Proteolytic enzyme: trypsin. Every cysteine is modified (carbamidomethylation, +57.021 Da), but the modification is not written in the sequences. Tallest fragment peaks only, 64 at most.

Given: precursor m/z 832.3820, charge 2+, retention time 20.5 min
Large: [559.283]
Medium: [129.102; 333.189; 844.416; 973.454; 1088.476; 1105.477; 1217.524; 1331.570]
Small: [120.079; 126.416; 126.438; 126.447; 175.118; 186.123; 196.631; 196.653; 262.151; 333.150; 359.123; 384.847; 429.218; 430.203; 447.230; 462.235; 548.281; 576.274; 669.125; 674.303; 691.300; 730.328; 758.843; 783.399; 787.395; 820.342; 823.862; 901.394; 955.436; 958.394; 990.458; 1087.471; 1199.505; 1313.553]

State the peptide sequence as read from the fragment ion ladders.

Taking the precursor at m/z 832.3820 with its charge of 2+, we get a neutral mass of 1662.749 Da.

y series, C-terminal end first, starting from the mass of water plus a proton (19.018):
y1 175.118: +156.100 = R
y2 262.151: +87.033 = S
y4 462.235: +200.084 = tentatively A + E, order unknown
y5 559.283: +97.048 = P
y6 674.303: +115.020 = D
y7 787.395: +113.092 = L/I
y8 844.416: +57.021 = G
y9 973.454: +129.038 = E
y10 1088.476: +115.022 = D
y11 1217.524: +129.048 = E
The gap from the last y ion to the whole peptide (MH+) is 446.23, which corresponds to a gap, not read here

b ions in order from the N-terminus, measured from a proton (1.007):
b? 333.189: +332.182 = a gap, not read here
b? 447.230: +114.041 = N
b? 576.274: +129.044 = E
b? 691.300: +115.026 = D
b? 820.342: +129.042 = E
b? 990.458: +170.116 = tentatively A + V, or G + L/I, order unknown
b? 1105.477: +115.019 = D
b? 1331.570: +226.093 = tentatively E + P, order unknown
Whole peptide (MH+, less water) minus the last b ion: 314.18 = tentatively K + W, order unknown

The complement of y 462.235 lies 129.04 from b 1331.570: E
The complement of y 262.151 lies 71.04 from b 1331.570: A

What the steps support is <gap 332.182>NEDEGLDPEASR; they leave the rest open. Mass does not tell L from I, so L stands for either.

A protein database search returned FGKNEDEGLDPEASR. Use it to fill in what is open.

332.182 Da is FGK, whose residues add up to 332.185.
Its calculated mass is 1662.749 Da, and the precursor gives 1662.749.

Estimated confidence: high
Fragment ions: [(175.118, "y1"), (262.151, "y2"), (462.235, "y4"), (559.283, "y5"), (674.303, "y6"), (787.395, "y7"), (844.416, "y8"), (973.454, "y9"), (1088.476, "y10"), (1217.524, "y11"), (730.328, "y13²⁺"), (758.843, "y14²⁺"), (333.189, "b3"), (447.230, "b4"), (576.274, "b5"), (691.300, "b6"), (820.342, "b7"), (990.458, "b9"), (1105.477, "b10"), (1331.570, "b12"), (955.436, "y9-H2O"), (1199.505, "y11-H2O"), (429.218, "b4-H2O"), (430.203, "b4-NH3"), (1087.471, "b10-H2O"), (1313.553, "b12-H2O"), (548.281, "a5"), (823.862, "precursor-NH3²⁺"), (186.123, "GK internal"), (120.079, "immonium F")]